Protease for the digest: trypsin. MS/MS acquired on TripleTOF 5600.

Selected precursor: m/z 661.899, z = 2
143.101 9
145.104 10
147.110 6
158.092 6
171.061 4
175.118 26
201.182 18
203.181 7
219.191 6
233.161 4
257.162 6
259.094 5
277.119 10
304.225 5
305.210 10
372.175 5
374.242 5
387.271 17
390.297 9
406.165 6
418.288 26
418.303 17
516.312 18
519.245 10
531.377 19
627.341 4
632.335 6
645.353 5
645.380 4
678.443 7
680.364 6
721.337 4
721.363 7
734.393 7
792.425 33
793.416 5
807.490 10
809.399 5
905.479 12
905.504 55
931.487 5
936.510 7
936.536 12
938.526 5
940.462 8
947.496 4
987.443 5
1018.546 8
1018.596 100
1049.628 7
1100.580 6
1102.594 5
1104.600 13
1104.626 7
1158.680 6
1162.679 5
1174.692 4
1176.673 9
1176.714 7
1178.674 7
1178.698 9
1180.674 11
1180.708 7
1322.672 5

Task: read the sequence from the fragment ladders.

Since the precursor at m/z 661.899 has charge 2+, its neutral mass is 1321.783 Da.

Series: y; read from: C-terminus; start: water plus a proton (19.018):
y1 175.118: +156.100 = R
y3 387.271: +212.153 = a gap that fits L/I + V (order open)
y4 516.312: +129.041 = E
y5 645.353: +129.041 = E
y6 792.425: +147.072 = F
y7 905.504: +113.079 = L/I
MH+ minus the last y ion: 417.29 = L/I with the terminal +304.21

The b ladder begins at 1.007 (a proton) and is read from the N-terminus:
b1 418.303: +417.296 = L/I with the terminal +304.21
b2 531.377: +113.074 = L/I
b3 678.443: +147.066 = F
b4 807.490: +129.047 = E
b5 936.536: +129.046 = E
b6 1049.628: +113.092 = L/I
From the final b ion to the full peptide (MH+, water subtracted): 255.15 = a gap that fits R + V (order open)

b 1049.628 plus y 175.118 differs from the neutral mass plus two protons by 99.05 = V

The matching sequence is (+304.21)-LLFEELVR, which has a calculated mass of 1321.791 Da. Caveat: nothing in these steps tells L from I.

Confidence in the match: confident
Fragment matches:
* 158.092 = y1-17
* 175.118 = y1
* 257.162 = y2-17
* 305.210 = tag ion
* 372.175 = internal EEL
* 387.271 = y3
* 390.297 = a1
* 418.303 = b1
* 516.312 = y4
* 519.245 = internal LFEE
* 531.377 = b2
* 627.341 = y5-18
* 645.353 = y5
* 678.443 = b3
* 792.425 = y6
* 807.490 = b4
* 905.504 = y7
* 936.536 = b5
* 1049.628 = b6